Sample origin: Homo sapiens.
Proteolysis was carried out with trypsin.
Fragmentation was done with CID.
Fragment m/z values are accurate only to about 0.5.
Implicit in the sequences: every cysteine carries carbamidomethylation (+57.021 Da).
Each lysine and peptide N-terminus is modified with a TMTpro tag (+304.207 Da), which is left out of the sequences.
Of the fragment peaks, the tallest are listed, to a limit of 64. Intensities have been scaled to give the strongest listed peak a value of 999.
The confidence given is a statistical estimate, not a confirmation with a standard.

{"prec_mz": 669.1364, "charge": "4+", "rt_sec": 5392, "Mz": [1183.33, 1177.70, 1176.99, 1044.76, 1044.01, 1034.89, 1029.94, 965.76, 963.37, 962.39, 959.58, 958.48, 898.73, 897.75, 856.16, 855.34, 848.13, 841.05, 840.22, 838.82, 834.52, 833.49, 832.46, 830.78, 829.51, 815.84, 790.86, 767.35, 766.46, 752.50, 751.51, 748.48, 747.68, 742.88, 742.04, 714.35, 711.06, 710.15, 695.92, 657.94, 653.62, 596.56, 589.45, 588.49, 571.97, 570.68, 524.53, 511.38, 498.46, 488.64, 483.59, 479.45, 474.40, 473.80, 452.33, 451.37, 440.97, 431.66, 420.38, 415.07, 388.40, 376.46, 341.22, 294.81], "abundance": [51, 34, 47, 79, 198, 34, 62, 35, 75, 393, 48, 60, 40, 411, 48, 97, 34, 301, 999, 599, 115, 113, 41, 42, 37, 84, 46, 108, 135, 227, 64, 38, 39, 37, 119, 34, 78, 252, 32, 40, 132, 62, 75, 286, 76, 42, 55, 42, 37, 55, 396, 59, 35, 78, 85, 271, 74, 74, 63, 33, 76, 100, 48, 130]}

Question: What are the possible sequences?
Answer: DLKPENLLFDEYHK 99%

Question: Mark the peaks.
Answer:
y2^2 294.81
y3^2 376.46
b1 420.38
y1 451.37
y1+i 452.33
b3^2 483.59
y2 588.49
y2+i 589.45
b6^2 653.62
b7^2 710.15
y9^2 or b13^3 742.04
y3 751.51
y13^3 752.50
b8^2 766.46
b9^2 840.22
y11^2 855.34
b10^2 897.75
b11^2 962.39
b3 965.76
b12^2 1044.01
b4-H2O 1044.76

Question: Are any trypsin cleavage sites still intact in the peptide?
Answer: Zero missed sites.

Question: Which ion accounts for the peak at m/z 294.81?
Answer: m/z 294.81, ion y2^2, the last 2 residues (HK), charge 2+.

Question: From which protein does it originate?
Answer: Maternal embryonic leucine zipper kinase (MELK, Q14680), residues 132 to 145.